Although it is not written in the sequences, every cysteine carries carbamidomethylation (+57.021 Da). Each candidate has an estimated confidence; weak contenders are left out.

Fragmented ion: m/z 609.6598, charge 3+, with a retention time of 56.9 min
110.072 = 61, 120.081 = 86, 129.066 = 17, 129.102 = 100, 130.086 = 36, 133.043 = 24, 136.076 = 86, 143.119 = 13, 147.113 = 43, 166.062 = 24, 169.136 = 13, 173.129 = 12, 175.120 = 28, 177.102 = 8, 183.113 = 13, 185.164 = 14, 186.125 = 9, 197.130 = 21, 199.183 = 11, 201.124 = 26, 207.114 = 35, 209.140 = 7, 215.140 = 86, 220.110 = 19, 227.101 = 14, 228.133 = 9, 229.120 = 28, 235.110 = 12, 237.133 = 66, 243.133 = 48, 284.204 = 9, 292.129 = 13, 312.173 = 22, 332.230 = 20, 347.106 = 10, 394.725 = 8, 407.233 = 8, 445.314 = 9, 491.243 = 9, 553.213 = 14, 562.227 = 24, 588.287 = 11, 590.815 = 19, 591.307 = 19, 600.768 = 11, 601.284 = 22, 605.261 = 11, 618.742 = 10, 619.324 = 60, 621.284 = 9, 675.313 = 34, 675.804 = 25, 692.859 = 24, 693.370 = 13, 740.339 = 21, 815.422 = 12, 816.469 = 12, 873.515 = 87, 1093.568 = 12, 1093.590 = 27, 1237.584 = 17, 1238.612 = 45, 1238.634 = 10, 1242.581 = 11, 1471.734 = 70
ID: EIISFGSGYGGNSLLGKK, secure
Modifications: none
Elemental formula: C82H131N21O26
Mass error: +0.1 ppm
Explained intensity: 48%
Bond coverage: 10 of 17
Peak assignments:
| m/z | ion |
|---|---|
| 129.102 | y1-H2O |
| 873.515 | y9 |
| 136.076 | immonium Y |
| 215.140 | a2 |
| 120.081 | immonium F |
| 1471.734 | y15 |
| 619.324 | y13(2+) |
| 243.133 | b2 |
| 147.113 | y1 |
| 130.086 | y1-NH3 |
| 1093.590 | y11 |
| 692.859 | y14(2+) |
| 332.230 | y3 |
| 590.815 | y12(2+) |
| 292.129 | int(SFG) |
| 445.314 | y4 |

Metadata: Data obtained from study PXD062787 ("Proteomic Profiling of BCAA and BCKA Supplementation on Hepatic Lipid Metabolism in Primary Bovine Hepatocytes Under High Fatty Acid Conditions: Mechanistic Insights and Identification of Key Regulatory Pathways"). The sample derives from Bos taurus. Protein reduced, alkylated, trypsin digested (S-Trap/SDC), StageTip C18 cleanup; nanoLC (EASY-nLC 1200, PepMap C18 50 cm, 65 min gradient) on Q Exactive HF-X, DDA top-15 HCD, label-free. Experimental condition: material: primary hepatocytes; treatment: BCAA supplementation (33% extra valine, leucine, isoleucine); medium: serum-free medium mimicking early postpartum plasma with 1 mM fatty acids; time: 72 h. Digest: trypsin.